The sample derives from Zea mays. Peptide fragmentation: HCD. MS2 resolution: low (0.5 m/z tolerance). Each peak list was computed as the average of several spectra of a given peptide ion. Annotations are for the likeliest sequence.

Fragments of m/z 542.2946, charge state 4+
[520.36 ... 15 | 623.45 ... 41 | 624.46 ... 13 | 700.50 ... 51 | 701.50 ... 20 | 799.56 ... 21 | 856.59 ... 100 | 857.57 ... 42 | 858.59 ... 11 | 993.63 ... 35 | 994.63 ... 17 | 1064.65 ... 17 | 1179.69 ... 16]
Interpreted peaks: 700.50 y6, 799.56 y7 +V, 856.59 y8 +G, 993.63 y9 +H, 1064.65 y10 +A, 1179.69 y11 +D, 623.45 b6, 624.46 b6+i, 701.50 y6+i, 857.57 y8+i, 994.63 y9+i
Sequence: VVAPQQPAPVDAHGVGAFHIR
Estimated probability: 0.90
Modifications: none | Share of listed intensity explained: 93% | Cleavages seen: 7 of 20 | Residues the ladder does not order: V1-Q6, P7-V10, G16-R21